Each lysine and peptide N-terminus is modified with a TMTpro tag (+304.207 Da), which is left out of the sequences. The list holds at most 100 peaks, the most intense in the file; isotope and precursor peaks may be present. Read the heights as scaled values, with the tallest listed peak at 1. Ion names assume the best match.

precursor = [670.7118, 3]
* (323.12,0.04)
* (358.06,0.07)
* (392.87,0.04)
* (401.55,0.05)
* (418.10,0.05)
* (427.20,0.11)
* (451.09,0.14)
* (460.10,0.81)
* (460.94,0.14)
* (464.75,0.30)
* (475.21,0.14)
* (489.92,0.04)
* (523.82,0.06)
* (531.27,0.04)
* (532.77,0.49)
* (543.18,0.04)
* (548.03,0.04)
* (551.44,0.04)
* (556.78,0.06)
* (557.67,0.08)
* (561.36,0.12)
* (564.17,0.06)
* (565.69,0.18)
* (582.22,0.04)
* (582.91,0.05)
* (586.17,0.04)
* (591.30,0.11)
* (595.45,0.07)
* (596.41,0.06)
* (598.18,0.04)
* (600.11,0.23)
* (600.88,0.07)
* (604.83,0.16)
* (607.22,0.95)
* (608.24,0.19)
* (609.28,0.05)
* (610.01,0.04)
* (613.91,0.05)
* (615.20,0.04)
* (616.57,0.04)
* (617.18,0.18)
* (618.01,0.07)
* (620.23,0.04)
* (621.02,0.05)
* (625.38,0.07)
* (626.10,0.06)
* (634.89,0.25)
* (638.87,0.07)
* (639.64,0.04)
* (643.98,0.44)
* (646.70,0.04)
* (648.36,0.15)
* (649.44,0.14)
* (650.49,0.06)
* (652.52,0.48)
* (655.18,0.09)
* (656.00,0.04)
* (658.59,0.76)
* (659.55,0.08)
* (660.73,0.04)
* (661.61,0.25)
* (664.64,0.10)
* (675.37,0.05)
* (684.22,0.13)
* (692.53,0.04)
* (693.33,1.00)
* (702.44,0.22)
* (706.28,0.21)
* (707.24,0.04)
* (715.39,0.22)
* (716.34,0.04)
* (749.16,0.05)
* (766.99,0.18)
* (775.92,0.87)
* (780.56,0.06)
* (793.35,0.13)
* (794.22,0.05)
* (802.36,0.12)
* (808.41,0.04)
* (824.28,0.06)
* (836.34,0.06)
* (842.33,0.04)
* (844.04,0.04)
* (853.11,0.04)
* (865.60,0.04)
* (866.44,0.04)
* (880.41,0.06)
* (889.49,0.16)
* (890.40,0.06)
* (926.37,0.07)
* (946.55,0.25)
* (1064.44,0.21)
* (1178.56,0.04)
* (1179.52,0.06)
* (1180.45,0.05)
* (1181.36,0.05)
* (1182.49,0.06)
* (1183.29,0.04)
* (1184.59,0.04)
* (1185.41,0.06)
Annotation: 460.10 y4 | 607.22 y5 | 706.28 y6 | 793.35 y7 | 880.41 y8 | 1064.44 y10 | 532.77 y10++ | 561.36 y11++ | 604.83 y12++ | 648.36 y13++ | 684.22 y14++ | 531.27 b2 | 715.39 b4 | 802.36 b5 | 889.49 b6 | 946.55 b7 | 565.69 b9++ | 652.52 b11++ | 702.44 b12++ | 775.92 b13++ | 475.21 y9-H2O++ | 643.98 b11-H2O++ | 693.33 b12-H2O++ | 766.99 b13-H2O++ | 664.64 parent-H2O+++ | 460.94 y4 13C | 608.24 y5 13C | 707.24 y6 13C | 716.34 b4 13C | 794.22 y7 13C | 890.40 b6 13C
Rank 1: ILIASSGPSSSVFPTSR
Estimated confidence: 99%
Modifications: only the fixed ones | Formula: C83[13C]7H149N21[15N]2O28 | Explained intensity: 60% | Protein: KAT8 regulatory NSL complex subunit 3 (KANSL3, Q9P2N6) | Neutral mass: 2009.114 Da | Peptide ends: one end was not made by the enzyme

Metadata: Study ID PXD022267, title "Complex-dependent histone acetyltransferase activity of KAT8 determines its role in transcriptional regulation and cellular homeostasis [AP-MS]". The sample is from Homo sapiens. The protease used was trypsin. The instrument in this experiment was Orbitrap Fusion Lumos; ions were fragmented by CID. Expect fragment mass errors of up to 0.5 m/z.